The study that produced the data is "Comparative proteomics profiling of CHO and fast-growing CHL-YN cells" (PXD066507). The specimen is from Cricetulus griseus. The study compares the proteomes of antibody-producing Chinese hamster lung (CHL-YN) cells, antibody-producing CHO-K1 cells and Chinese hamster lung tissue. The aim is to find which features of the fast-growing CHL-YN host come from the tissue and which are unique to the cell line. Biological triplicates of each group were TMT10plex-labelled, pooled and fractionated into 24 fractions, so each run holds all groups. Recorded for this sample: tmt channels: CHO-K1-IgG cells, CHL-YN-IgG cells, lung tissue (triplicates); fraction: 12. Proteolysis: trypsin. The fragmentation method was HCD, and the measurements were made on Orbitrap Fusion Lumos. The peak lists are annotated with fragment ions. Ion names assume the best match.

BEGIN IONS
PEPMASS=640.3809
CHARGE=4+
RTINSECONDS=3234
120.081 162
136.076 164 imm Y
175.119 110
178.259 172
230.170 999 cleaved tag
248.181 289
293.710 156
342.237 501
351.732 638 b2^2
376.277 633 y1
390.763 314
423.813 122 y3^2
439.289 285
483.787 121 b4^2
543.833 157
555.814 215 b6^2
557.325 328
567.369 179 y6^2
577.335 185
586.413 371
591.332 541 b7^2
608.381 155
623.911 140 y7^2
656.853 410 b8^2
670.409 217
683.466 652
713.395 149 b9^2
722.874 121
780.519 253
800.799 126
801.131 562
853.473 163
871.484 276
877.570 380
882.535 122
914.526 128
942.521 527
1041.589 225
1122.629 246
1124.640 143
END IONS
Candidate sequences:
#1 [TMT6plex]-K[TMT6plex]DYTSGAMLTGELK[TMT6plex]K[TMT6plex]	0.99
PTMs: a TMT 6/10/11-plex tag on the N-terminus, a TMT 6/10/11-plex tag on K1, a TMT 6/10/11-plex tag on K14 and a TMT 6/10/11-plex tag on K15
Precursor mass error: -0.6 ppm
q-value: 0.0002
Protein: Tryptophan--tRNA ligase, cytoplasmic (Wars1, A0A8C2MNR7)
Location: 422-436
Residues the ladder does not order: K1-D2, Y3-T4, S5-G6, T10-E12, L13-K14
Apparently also in the isolation window: [TMT6plex]-GNVGIGGSAVPPPPIK[TMT6plex] [z=3] - 557.325 b4; 586.413 y3; 670.409 b5; 683.466 y4; 780.519 y5; 871.484 b8; 877.570 y6; 942.521 b9; 1041.589 b10